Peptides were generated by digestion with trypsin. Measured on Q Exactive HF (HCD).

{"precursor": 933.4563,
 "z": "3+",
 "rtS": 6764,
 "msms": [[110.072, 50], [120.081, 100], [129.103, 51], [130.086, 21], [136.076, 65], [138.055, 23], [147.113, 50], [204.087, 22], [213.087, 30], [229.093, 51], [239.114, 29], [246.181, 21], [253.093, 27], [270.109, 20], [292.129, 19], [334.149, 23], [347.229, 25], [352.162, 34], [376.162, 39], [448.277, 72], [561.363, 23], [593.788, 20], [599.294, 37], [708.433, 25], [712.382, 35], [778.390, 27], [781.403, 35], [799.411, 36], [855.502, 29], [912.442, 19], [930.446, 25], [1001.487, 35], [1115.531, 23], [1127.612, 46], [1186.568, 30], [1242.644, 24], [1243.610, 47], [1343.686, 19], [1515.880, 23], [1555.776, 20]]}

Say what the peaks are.
H immonium 110.072 | F immonium 120.081 | y1-H2O 129.103 | y1-NH3 130.086 | y1 147.113 | int. PD 213.087 | b2 239.114 | y2 246.181 | int. GPD 270.109 | y3 347.229 | y4 448.277 | y5 561.363 | b12(2+) 593.788 | b6 599.294 | y6 708.433 | b7 712.382 | y14(2+) 778.390 | b8-H2O 781.403 | b8 799.411 | y7 855.502 | b9-H2O 912.442 | b9 930.446 | b10 1001.487 | b11 1115.531 | y10 1127.612 | b12 1186.568 | y11 1242.644 | y12 1343.686 | y14 1555.776

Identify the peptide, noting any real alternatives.
1. HTGFGVLSMANAGPDTN[Deamidated]GSQFFITTVK, 99%

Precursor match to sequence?
Calculated m/z: 933.4533; error: +3.2 ppm.